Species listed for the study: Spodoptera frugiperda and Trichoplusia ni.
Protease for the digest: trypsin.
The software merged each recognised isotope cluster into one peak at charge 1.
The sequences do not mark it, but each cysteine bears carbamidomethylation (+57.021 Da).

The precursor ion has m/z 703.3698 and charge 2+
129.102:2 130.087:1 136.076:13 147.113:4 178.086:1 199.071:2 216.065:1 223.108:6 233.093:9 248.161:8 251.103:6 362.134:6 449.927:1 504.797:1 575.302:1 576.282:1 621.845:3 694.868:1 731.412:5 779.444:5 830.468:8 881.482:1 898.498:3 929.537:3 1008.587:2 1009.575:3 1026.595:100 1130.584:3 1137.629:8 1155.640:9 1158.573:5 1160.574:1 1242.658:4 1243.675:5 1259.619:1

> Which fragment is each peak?
y1 +K: 147.113
y2 +T: 248.161
y5 +PTE: 575.302
y6 +R: 731.412
y7 +V: 830.468
y8 +V: 929.537
y9 +P: 1026.595
y10 +E: 1155.640
y11 +S: 1242.658
y11^2: 621.845
b2 +YS: 251.103
b10: 1158.573
b11 +T: 1259.619
y1-H2O: 129.102
y1-NH3: 130.087
y9-H2O: 1008.587
y9-NH3: 1009.575
y9-H2O^2: 504.797
y10-H2O: 1137.629
b2-H2O: 233.093
b3-H2O: 362.134
a2: 223.108
a10: 1130.584
prec-NH3^2: 694.868
Imm-Y: 136.076

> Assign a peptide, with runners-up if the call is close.
YSEPVVRPTETK (confident)

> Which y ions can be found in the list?
y1, y2, y5, y6, y7, y8, y9, y10 and y11.